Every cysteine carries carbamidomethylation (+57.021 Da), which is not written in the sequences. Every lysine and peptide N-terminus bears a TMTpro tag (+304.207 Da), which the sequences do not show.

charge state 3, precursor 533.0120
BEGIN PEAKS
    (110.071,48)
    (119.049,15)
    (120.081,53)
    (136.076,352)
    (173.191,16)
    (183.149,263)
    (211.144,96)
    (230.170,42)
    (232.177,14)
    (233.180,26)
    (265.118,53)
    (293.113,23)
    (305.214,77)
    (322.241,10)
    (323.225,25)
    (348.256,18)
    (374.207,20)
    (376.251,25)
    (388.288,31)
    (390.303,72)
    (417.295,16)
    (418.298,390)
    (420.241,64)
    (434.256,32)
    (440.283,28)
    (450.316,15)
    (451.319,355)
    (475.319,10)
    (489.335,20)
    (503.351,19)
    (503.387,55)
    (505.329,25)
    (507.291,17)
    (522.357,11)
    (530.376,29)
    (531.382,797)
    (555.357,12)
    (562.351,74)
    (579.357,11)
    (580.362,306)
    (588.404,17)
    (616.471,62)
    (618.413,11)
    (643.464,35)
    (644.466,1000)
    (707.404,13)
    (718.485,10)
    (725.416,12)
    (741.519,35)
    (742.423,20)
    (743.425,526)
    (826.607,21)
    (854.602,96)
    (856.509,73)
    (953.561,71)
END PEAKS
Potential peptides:
1) LIIPIYEK: 0.99
Mass error: -0.4 ppm | Share of listed intensity explained: 88% | Bond coverage: 7 of 7 | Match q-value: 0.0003 | Neutral mass: 1596.014 Da
Fragment matches:
ion	m/z
imm. Y	136.076
internal IP-CO	183.149
internal IP	211.144
internal YE-CO	265.118
internal YE	293.113
intact tag	305.214
internal PIY	374.207
a1	390.303
b1	418.298
y4-NH3 2+	420.241
y1	451.319
a2	503.387
b2	531.382
y2-H2O	562.351
y2	580.362
a3	616.471
b3	644.466
y3-H2O	725.416
b4	741.519
y3	743.425
a5	826.607
b5	854.602
y4	856.509
y5	953.561

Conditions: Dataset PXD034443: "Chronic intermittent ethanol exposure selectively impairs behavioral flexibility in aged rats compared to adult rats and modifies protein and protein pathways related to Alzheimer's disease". Taxonomy: Rattus norvegicus. Recorded for this sample: material: hippocampus; time: aged (70 weeks old at start); tmt mix: ethanol gavage and water gavage rats; fraction: 21. Digestion of the proteins employed trypsin. MS instrument: Q Exactive HF.